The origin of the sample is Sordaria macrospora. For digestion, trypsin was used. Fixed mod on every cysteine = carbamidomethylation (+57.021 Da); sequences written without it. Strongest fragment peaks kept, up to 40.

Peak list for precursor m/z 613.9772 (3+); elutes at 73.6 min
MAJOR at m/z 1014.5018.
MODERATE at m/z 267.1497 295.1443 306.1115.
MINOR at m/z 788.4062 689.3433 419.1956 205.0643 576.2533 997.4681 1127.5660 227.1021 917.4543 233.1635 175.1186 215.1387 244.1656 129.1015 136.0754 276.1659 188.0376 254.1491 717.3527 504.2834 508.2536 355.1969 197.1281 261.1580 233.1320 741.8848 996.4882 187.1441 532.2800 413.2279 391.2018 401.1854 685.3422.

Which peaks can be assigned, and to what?
175.1186  y1
187.1441  internal LT-CO
197.1281  internal LT-H2O
205.0643  internal GM[+15.9949]
215.1387  internal LT
227.1021  internal PE
233.1635  internal FL-CO
261.1580  internal FL
267.1497  a2
276.1659  y2
295.1443  b2
306.1115  internal TGM[+15.9949]
413.2279  y3
419.1956  internal LTGM[+15.9949]
576.2533  y4
689.3433  y5
788.4062  y6
917.4543  y7
996.4882  y8-H2O
997.4681  y8-NH3
1014.5018  y8

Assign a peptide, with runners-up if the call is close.
FFLTGM[+15.9949]IPEVLM[+31.9898]HTR (good, 90%)

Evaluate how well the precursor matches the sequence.
By calculation the m/z is 613.9759, which means an error of +2.1 ppm.

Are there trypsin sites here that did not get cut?
There are none.

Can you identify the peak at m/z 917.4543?
The peak at m/z 917.4543 comes from y7, that is, the last 7 residues (EVLMHTR), charge 1+.